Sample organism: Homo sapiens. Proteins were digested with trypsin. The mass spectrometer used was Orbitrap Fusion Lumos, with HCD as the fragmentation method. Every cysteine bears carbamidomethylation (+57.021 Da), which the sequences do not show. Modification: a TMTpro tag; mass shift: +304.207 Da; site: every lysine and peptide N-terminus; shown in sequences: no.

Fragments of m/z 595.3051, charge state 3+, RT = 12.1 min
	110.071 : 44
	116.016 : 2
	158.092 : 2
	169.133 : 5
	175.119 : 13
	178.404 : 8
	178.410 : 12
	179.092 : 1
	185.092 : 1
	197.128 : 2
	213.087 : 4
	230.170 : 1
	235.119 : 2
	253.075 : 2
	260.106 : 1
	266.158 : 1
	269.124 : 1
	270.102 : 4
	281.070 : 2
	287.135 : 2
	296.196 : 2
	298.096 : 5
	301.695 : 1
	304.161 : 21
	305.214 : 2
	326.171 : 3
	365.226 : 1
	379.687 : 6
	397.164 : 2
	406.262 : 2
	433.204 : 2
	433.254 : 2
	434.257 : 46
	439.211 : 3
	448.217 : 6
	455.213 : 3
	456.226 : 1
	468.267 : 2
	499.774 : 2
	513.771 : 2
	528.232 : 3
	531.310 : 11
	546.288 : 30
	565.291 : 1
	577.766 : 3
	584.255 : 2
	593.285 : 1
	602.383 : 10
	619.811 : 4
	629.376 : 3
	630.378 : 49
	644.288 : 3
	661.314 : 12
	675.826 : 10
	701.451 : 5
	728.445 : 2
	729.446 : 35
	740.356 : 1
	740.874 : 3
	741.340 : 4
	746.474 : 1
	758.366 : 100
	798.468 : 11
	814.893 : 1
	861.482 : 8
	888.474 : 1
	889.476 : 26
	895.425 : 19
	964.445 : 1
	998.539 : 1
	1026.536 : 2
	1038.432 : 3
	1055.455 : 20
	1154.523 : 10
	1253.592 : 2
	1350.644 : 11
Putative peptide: EPVVCHPDLEER
Est. probability: 99%
Close rivals: none
Mods: only the fixed ones
Elemental formula: C70[13C]7H123N19[15N]2O25S
Precursor mass error: +2.2 ppm
Taxon: Homo sapiens
Residues whose order the peaks leave open: none
Peak annotations: 110.071 (immonium H); 158.092 (y(1)-17); 169.133 (internal-PV-28); 175.119 (y(1)); 185.092 (internal-PD-28); 197.128 (internal-PV); 213.087 (internal-PD); 235.119 (internal-HP); 260.106 (internal-VC); 270.102 (internal-CH-28); 287.135 (y(2)-17); 296.196 (internal-PVV); 298.096 (internal-CH); 304.161 (y(2)); 305.214 (whole tag); 326.171 (internal-PDL); 379.687 (y(6)^2); 397.164 (internal-VCH); 406.262 (a(1)); 433.204 (y(3)); 434.257 (b(1)); 439.211 (y(7)-18^2); 448.217 (y(7)^2); 455.213 (internal-PDLE); 456.226 (internal-PVVC); 513.771 (b(6)^2); 528.232 (y(8)^2); 531.310 (b(2)); 546.288 (y(4)); 577.766 (y(9)^2); 584.255 (internal-PDLEE); 593.285 (internal-PVVCH); 602.383 (a(3)); 619.811 (b(8)^2); 630.378 (b(3)); 644.288 (y(5)-17); 661.314 (y(5)); 675.826 (y(11)^2); 701.451 (a(4)); 729.446 (b(4)); 740.356 (y(6)-18); 740.874 (b(10)^2); 741.340 (y(6)-17); 758.366 (y(6)); 861.482 (a(5)); 889.476 (b(5)); 895.425 (y(7)); 998.539 (a(6)); 1026.536 (b(6)); 1038.432 (y(8)-17); 1055.455 (y(8)); 1154.523 (y(9)); 1253.592 (y(10)); 1350.644 (y(11))